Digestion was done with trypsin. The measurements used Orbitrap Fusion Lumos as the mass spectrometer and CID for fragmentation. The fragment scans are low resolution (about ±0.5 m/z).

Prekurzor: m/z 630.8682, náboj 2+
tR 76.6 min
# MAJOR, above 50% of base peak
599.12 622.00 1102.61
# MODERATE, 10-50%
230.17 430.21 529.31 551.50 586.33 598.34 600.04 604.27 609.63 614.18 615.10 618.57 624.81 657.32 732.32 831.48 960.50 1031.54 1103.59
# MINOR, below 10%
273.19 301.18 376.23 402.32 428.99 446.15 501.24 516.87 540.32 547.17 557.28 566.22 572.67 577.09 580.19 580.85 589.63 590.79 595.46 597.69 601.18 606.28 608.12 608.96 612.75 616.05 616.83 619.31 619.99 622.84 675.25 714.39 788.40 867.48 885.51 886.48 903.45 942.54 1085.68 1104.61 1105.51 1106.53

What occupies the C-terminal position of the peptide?
It is lysine (K).

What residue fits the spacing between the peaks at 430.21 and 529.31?
Peak-to-peak difference 99.10; matches valine (V), residue mass 99.07.

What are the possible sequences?
(tmt)-AEVGAGGNK(tmt) (confidence 99%)

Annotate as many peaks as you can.
mz,ion
622.00,precursor-H2O^2
732.32,y(6)
430.21,b(2)
604.27,y(4)
831.48,y(7)
529.31,b(3)
960.50,y(8)
586.33,b(4)
657.32,b(5)
376.23,y(1)
675.25,y(5)
301.18,b(1)
885.51,b(8)
547.17,y(3)
402.32,a(2)
714.39,b(6)
501.24,a(3)
867.48,b(8)-H2O
942.54,y(8)-H2O
273.19,a(1)
886.48,b(8) M+1

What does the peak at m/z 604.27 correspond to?
The ion y(4) accounts for m/z 604.27: the last 4 residues (GGNK), charge 1+.

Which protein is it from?
Transcriptional activator protein Pur-alpha (Fragments) (Pura, P86252), residues 5 to 13.

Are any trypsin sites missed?
None were missed.